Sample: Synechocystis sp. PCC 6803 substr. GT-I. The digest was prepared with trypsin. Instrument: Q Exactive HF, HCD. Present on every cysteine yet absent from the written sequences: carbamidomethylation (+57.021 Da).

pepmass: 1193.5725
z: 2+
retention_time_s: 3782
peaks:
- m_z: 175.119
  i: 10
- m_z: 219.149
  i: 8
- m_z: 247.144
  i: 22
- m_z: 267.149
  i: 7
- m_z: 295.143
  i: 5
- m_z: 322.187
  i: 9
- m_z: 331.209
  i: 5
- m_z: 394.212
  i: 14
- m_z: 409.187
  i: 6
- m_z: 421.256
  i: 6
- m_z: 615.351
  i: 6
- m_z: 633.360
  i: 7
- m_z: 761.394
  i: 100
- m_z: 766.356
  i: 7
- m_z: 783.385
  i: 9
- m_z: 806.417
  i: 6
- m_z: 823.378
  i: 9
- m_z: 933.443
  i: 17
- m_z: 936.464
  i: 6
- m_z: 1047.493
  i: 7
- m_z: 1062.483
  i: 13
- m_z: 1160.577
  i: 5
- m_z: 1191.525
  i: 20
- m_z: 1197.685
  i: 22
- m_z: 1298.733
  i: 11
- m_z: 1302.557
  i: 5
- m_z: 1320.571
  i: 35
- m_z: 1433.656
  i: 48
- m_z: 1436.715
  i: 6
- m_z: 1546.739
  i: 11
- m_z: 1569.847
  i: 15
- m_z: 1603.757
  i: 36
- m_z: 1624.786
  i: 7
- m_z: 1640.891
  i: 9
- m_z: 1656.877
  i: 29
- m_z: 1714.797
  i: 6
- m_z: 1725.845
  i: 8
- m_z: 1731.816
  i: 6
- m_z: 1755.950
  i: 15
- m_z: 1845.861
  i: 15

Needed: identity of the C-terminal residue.
Arginine (R)

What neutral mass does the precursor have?
Take the m/z, subtract 1.00728, multiply what remains by 2, and you get 2385.130 Da.

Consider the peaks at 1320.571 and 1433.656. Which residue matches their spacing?
The gap equals 113.085 and corresponds to leucine or isoleucine (L/I), which has a residue mass of 113.084.

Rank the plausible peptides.
VFFFNQGIIEEEGDPNEVFR (confidence 0.99)

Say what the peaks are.
y6: 761.39
y12: 1433.66
y14: 1603.76
y11: 1320.57
b2: 247.14
y10: 1191.53
y8: 933.44
y16: 1845.86
b3: 394.21
y9: 1062.48
y13: 1546.74
y1: 175.12
b6: 783.39
y2: 322.19
b7-NH3: 823.38
a2: 219.15
int. FF-CO: 267.15
b6-NH3: 766.36
y15-NH3: 1714.80
y15: 1731.82
int. FFN: 409.19
y3: 421.26
b8-NH3: 936.46
int. FF: 295.14
y11-H2O: 1302.56